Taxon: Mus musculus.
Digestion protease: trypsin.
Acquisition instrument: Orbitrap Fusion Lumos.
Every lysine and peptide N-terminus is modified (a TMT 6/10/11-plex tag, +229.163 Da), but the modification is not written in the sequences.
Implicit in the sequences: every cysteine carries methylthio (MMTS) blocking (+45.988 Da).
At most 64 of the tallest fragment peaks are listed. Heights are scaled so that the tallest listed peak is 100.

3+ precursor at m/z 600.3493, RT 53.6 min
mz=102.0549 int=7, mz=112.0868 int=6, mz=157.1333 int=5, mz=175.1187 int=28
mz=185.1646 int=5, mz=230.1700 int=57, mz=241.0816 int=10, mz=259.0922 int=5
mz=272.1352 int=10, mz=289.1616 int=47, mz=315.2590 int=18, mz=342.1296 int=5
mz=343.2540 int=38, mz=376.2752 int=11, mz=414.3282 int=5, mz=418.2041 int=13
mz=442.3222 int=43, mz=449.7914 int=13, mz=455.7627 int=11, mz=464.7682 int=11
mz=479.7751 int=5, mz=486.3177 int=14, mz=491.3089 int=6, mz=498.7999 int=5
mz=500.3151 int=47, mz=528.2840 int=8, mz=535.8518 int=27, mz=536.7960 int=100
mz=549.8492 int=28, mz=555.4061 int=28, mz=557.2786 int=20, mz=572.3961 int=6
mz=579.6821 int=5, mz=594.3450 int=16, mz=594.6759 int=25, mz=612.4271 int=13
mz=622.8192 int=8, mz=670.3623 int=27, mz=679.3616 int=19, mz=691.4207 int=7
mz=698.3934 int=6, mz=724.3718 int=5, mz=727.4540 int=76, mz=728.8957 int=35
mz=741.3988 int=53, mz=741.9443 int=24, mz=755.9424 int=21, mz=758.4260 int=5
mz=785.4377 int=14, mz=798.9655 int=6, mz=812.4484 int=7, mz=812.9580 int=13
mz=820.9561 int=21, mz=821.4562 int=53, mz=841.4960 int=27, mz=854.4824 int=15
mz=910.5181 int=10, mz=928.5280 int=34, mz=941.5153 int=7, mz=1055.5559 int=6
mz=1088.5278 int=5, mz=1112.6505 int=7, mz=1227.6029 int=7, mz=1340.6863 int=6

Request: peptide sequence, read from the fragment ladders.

The neutral mass calculated from the precursor m/z 600.3493 and charge 3+ is 1798.026 Da.

In the y series, reading runs from the C-terminus and begins at water plus a proton (19.018):
y1 175.1187: +156.1009 = R
y2 289.1616: +114.0429 = N
y3 418.2041: +129.0425 = E
y 758.4260: +340.2219 = a stretch that the mass alone does not identify
Spacing between the final y ion and MH+: 1040.61 = a stretch that the mass alone does not identify

The b series goes from the N-terminus, and its starting value is a proton (1.007):
b1 343.2540: +342.2467 = L/I with the terminal +229.16
b2 442.3222: +99.0682 = V
b3 555.4061: +113.0839 = L/I
b4 612.4271: +57.0210 = G
b5 727.4540: +115.0269 = D
b6 841.4960: +114.0420 = N
b7 928.5280: +87.0320 = S
b9 1112.6505: +184.1225 = perhaps A + L/I (order unknown)

Between the cleavages of b 928.5280 and y 758.4260, by the precursor mass: 113.09 = L/I
Between the cleavages of b 1112.6505 and y 758.4260, by the precursor mass: 71.04 = A
Between the cleavages of b 1112.6505 and y 418.2041, by the precursor mass: 269.19 = perhaps L/I + R (order unknown)

From these steps alone: LVLGDNSLA{269.19}ENR. Read L as L or I.

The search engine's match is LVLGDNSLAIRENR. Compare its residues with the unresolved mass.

The gap of 269.19 is IR, calculated 269.185.
Peptide mass: 1798.026 Da (calculated).

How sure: 99%
Interpreted peaks: y1 = 175.1187, y2 = 289.1616, y3 = 418.2041, y6 = 758.4260, y8++ = 479.7751, y9++ = 536.7960, y11++ = 622.8192, y12++ = 679.3616, y13++ = 728.8957, b1 = 343.2540, b2 = 442.3222, b3 = 555.4061, b4 = 612.4271, b5 = 727.4540, b6 = 841.4960, b7 = 928.5280, b9 = 1112.6505, b11++ = 691.4207, b12++ = 755.9424, b13++ = 812.9580, y2-NH3 = 272.1352, y4-NH3 = 557.2786, y5-NH3 = 670.3623, y6-NH3 = 741.3988, y7-NH3 = 854.4824, y8-NH3 = 941.5153, y9-NH3 = 1055.5559, y9-NH3++ = 528.2840, y11-NH3 = 1227.6029, y12-NH3 = 1340.6863, b7-H2O = 910.5181, a1 = 315.2590, a2 = 414.3282, precursor-H2O+++ = 594.3450, precursor-NH3+++ = 594.6759, Imm-E = 102.0549, Imm-R-NH3 = 112.0868, whole tag = 230.1700